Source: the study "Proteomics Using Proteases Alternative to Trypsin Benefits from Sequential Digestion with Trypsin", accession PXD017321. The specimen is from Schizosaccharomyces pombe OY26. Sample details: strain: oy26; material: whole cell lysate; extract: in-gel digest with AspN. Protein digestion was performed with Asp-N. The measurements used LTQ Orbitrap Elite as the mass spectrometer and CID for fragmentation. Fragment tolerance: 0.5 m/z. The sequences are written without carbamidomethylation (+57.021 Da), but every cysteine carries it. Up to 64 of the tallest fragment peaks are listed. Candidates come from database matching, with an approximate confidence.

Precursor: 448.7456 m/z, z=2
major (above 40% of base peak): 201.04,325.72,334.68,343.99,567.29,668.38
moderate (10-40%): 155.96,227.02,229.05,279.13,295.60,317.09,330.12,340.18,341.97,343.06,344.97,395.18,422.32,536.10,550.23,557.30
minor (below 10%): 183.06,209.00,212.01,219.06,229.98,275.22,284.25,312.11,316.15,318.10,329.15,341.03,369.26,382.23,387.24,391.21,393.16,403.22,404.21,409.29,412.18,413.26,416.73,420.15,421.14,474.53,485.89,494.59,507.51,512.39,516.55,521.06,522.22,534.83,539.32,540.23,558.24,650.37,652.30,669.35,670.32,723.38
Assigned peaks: 155.96 -> y1 +H, 227.02 -> y2 +A, 340.18 -> y3 +L, 567.29 -> y5 +QV, 668.38 -> y6 +T, 334.68 -> y6^2+, 391.21 -> y7^2+ +L, 229.05 -> b2 +DL, 330.12 -> b3 +T, 557.30 -> b5 +QV, 550.23 -> y5-NH3, 650.37 -> y6-H2O, 382.23 -> y7-H2O^2+, 312.11 -> b3-H2O, 539.32 -> b5-H2O, 652.30 -> b6-H2O, 723.38 -> b7-H2O, 201.04 -> a2, 669.35 -> y6 isotope
Best hit: DLTQVLAH
Chance of being right: 99%
Modified residues: none
Elemental formula: C39H65N11O13
Error: +0.4 ppm
Matched intensity: 49%
Protein: Protein cwh43 (cwh43, Q9HDZ2)
Observed mass: 895.477 Da